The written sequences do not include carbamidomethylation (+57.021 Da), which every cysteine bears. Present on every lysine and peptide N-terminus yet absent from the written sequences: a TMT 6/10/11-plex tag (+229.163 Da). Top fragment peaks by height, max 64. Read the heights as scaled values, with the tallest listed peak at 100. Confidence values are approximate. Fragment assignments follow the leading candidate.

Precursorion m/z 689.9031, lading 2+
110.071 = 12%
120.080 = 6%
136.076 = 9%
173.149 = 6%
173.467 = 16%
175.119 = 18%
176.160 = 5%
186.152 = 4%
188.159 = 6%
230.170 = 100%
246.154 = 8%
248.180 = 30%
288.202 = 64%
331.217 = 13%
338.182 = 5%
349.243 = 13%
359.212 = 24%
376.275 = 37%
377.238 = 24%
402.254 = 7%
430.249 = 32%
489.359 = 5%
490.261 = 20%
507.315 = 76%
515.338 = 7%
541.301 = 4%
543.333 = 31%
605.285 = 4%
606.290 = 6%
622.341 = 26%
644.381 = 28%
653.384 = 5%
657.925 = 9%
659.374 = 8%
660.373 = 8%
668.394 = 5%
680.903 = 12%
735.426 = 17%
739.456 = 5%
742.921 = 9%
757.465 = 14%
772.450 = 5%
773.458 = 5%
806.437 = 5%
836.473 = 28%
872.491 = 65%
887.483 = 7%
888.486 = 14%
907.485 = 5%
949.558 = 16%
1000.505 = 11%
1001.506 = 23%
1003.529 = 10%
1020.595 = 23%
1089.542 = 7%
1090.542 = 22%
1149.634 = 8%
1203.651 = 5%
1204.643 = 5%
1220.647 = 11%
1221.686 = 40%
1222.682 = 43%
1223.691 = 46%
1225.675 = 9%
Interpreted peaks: 376.275 (y1); 507.315 (y2); 622.341 (y3); 735.426 (y4); 836.473 (y5); 949.558 (y6); 1020.595 (y7); 359.212 (b1); 430.249 (b2); 543.333 (b3); 644.381 (b4); 757.465 (b5); 872.491 (b6); 1003.529 (b7); 739.456 (b5-H2O); 331.217 (a1); 402.254 (a2); 515.338 (a3); 680.903 (p-H2O^2); 230.170 (tag ion)
Leading candidate: EALTIDMK [0.99]
Modifications: only the fixed ones | Molecular formula: C55[13C]8H109N11[15N]2O18S | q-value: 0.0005 | Source protein: N-terminal acetyltransferase-like protein (CTHT_0031530, G0S4M4) | Protein positions: 68-75 | Observed mass: 1377.792 Da | Stretches of unproven order: none

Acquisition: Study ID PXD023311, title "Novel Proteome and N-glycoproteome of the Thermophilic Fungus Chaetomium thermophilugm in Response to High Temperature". Sample source (organism): Thermochaetoides thermophila. Sample details: strain: CGMCC 3.17990; material: mycelium; medium: CCM medium; time: 3 days growth; temperature: 30, 50 and 55 °C mixed in one TMT set; fraction: 16. The digesting enzyme was trypsin. Data were collected with HCD fragmentation on Q Exactive Plus.